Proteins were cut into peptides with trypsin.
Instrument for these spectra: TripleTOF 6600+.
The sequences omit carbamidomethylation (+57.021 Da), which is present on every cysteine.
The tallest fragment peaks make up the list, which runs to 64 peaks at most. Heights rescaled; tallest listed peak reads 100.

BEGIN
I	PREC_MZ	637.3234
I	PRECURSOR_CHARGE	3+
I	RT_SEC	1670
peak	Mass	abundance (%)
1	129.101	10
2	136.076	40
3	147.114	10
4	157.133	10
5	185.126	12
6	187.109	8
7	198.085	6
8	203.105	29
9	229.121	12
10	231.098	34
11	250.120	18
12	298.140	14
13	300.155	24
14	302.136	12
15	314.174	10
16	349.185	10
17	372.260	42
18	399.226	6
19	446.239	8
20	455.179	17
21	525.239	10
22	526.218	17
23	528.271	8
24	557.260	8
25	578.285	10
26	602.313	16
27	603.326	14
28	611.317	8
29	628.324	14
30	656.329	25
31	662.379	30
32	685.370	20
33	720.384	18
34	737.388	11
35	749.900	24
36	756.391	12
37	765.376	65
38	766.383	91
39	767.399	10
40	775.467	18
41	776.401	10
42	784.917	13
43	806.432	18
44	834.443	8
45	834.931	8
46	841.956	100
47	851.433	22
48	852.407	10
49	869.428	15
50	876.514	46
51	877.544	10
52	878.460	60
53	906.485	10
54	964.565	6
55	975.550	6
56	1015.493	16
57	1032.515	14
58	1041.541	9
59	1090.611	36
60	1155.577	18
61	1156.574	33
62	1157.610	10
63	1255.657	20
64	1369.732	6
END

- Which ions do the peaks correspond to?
  - y1-H2O, 129.101
- Y immonium, 136.076
- y1, 147.114
- VEA internal, 300.155
- y3, 372.260
- b4-NH3, 455.179
- b5-H2O, 525.239
- b5-NH3, 526.218
- y9^2, 578.285
- y5, 602.313
- b6, 656.329
- b7-H2O, 737.388
- y6, 765.376
- b8-H2O, 851.433
- b8-NH3, 852.407
- b8, 869.428
- y7, 878.460
- b9-NH3, 1015.493
- b9, 1032.515
- y8, 1041.541
- y9, 1155.577

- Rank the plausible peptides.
  QDVEALVNYIYDDPKK
Chance of being right: 0.99